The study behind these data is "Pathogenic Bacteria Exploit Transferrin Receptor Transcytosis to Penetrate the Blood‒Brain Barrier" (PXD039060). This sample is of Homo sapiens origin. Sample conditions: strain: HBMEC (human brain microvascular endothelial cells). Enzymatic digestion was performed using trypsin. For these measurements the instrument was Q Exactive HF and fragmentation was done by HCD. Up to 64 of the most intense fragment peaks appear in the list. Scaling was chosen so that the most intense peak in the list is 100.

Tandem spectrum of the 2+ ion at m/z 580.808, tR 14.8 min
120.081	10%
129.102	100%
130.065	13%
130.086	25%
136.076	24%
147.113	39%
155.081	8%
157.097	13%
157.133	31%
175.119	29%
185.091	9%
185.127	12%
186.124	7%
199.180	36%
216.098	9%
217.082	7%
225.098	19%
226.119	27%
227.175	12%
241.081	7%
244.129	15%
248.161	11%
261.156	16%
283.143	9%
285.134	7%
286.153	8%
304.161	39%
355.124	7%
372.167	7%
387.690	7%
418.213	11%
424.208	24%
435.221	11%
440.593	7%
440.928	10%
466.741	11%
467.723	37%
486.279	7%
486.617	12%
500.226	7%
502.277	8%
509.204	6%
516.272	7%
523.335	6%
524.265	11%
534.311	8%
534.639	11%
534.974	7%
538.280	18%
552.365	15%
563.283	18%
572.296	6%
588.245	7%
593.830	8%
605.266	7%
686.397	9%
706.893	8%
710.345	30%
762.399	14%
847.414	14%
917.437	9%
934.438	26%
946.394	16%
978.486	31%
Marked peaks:
ion	m/z
y1 +K	147.11
y2 +N	261.16
y4 +SS	435.22
y5 +Q	563.28
y6 +F	710.35
y7 +H	847.41
y7(2+)	424.21
y8 +S	934.44
y8(2+)	467.72
y9(2+) +L	524.27
b2 +LL	227.18
y1-H2O	129.10
y1-NH3	130.09
y2-NH3	244.13
a2	199.18
prec-NH3(2+)	572.30
int. SHF	372.17
int. SHFQ	500.23
immonium F	120.08
Candidates, best first:
1) LLSHFQSSNK 99%
Monoisotopic mass: 1159.5986 Da; Intensity explained: 44%; Bond coverage: 8 of 9; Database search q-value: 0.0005; From protein: Protein FAM83D (FAM83D, Q9H4H8)